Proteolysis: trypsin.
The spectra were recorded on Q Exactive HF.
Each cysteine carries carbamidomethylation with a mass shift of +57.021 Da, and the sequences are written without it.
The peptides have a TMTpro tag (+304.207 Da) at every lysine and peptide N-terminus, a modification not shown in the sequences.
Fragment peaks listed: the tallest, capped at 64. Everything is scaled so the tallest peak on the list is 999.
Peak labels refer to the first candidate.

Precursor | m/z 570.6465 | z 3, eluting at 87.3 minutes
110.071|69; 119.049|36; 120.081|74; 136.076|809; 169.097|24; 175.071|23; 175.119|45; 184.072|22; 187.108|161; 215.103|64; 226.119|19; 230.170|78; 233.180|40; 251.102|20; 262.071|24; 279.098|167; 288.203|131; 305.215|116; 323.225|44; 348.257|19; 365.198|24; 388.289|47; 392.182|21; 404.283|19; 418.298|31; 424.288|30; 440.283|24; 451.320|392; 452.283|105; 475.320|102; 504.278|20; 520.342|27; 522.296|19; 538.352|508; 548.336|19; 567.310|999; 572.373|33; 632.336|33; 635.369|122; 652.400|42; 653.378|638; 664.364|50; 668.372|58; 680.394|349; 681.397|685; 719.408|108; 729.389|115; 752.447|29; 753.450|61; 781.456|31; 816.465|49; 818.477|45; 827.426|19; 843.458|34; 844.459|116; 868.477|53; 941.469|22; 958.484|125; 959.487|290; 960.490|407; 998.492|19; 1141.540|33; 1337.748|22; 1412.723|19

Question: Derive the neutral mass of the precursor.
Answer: Mass (neutral) 1708.918 Da, computed as (m/z − 1.00728) × 3.

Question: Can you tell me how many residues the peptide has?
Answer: Residues: 9.

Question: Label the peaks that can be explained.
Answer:
- 120.08: immonium F
- 136.08: immonium Y
- 187.11: int DV-CO
- 215.10: int DV
- 251.10: int YD-CO
- 279.10: int YD
- 305.22: whole tag
- 392.18: int DLY
- 424.29: a1+
- 451.32: y1+
- 452.28: b1+
- 520.34: y2-H2O+
- 538.35: y2+
- 567.31: b2+
- 635.37: y3-H2O+
- 652.40: a3+
- 653.38: y3+
- 680.39: b3+
- 752.45: y4+
- 843.46: b4+
- 958.48: b5+

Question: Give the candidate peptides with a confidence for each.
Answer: FDLYDVDSK (0.99)